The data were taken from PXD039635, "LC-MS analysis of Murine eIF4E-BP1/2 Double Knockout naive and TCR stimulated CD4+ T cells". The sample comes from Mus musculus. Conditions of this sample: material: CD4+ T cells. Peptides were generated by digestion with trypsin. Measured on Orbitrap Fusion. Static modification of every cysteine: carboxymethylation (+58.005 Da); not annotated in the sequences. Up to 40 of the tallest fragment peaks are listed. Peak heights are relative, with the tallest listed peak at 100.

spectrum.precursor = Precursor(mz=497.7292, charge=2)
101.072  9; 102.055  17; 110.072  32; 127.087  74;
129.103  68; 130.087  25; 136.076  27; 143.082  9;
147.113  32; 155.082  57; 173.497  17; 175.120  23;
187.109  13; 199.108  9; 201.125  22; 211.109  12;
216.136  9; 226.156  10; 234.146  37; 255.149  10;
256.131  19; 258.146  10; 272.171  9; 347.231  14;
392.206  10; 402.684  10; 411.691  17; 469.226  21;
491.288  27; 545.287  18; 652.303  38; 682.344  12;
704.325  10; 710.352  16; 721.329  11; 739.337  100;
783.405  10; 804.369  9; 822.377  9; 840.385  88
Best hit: GPTSCGSLSK (almost certain)
Chemical formula: C39H67N11O17S
Precursor error: +0.1 ppm
Share of listed intensity explained: 71%
Protein: Rho guanine nucleotide exchange factor 6 (Arhgef6, Q8K4I3)
Location: 548-557
Protein's organism: Mus musculus
Measured neutral mass: 993.444 Da
Residues the ladder does not order: G6-S7
Assignments:
m/z 739.337: y7
m/z 840.385: y8
m/z 127.087: a2
m/z 129.103: y1-H2O
m/z 155.082: b2
m/z 652.303: y6
m/z 234.146: y2
m/z 147.113: y1
m/z 491.288: y5
m/z 130.087: y1-NH3
m/z 201.125: internal SL
m/z 469.226: y9^2+
m/z 256.131: b3
m/z 411.691: y8-H2O^2+
m/z 347.231: y3
m/z 721.329: y7-H2O
m/z 258.146: internal GSL
m/z 822.377: y8-H2O
m/z 199.108: internal PT
m/z 216.136: y2-H2O